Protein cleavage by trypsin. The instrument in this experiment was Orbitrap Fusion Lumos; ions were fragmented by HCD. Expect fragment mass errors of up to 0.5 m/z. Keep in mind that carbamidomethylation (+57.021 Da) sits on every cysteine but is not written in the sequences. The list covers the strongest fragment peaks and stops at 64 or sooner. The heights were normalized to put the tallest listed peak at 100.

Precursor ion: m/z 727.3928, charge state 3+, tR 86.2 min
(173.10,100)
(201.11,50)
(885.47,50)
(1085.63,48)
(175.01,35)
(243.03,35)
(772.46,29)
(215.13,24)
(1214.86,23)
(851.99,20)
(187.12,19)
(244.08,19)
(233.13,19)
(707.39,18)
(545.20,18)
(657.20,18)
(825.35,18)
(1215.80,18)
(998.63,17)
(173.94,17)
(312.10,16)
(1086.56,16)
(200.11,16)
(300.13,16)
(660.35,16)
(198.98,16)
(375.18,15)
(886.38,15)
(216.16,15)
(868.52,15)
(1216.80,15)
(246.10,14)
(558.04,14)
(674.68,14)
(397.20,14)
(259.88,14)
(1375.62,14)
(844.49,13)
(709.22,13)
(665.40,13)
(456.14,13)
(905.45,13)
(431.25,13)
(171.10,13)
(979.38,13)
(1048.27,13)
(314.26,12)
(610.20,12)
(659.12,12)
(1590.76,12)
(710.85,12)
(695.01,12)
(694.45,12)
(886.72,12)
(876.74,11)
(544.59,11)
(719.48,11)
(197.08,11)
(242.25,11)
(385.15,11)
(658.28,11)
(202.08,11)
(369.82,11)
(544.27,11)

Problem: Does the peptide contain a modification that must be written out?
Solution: Nope.

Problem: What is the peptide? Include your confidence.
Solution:
1. SIIEFGSTMESILLDIKQR (0.99)

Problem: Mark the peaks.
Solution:
- a2, 173.10
- y1, 175.01
- b2, 201.11
- b3, 314.26
- y3, 431.25
- y4, 544.27
- y6, 772.46
- y7-NH3, 868.52
- y7, 885.47
- y7 iso1, 886.38
- y8, 998.63
- y9, 1085.63
- y9 iso1, 1086.56
- y14, 1590.76